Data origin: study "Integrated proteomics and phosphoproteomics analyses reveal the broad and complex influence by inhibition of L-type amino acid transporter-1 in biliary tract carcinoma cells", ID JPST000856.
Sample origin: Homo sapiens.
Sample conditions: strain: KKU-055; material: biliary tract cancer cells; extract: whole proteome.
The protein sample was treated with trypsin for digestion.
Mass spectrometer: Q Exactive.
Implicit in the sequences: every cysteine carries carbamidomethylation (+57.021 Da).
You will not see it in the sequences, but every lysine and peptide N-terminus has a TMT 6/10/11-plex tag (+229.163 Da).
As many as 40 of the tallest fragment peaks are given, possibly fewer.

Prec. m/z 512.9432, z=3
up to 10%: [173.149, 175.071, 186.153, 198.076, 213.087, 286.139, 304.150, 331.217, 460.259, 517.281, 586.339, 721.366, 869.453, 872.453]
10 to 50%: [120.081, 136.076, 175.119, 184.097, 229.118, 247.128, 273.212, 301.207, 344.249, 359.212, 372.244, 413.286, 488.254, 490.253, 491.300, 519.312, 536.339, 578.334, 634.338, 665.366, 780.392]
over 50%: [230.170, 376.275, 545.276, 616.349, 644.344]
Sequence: EEGVIDSSDK (confidence 0.99)
Modified residues: only the fixed ones
Precursor mass error: -0.4 ppm
Matched intensity: 61%
Backbone bonds with an ion: 9 of 9
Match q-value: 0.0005
Protein match: Eukaryotic translation initiation factor 5 (EIF5, P55010)
Protein positions: 252-261
Precursor neutral mass: 1535.808 Da
Stretches of unproven order: none
Fragment ions: SS internal 175.07, ID internal 229.12, cleaved tag 230.17, EGV internal 286.14, a1 331.22, b1 359.21, y1 376.28, a2 460.26, b2 488.25, y2 491.30, a3 517.28, b3 545.28, y3 578.33, a4 616.35, b4 644.34, y4 665.37, y5 780.39, b6 872.45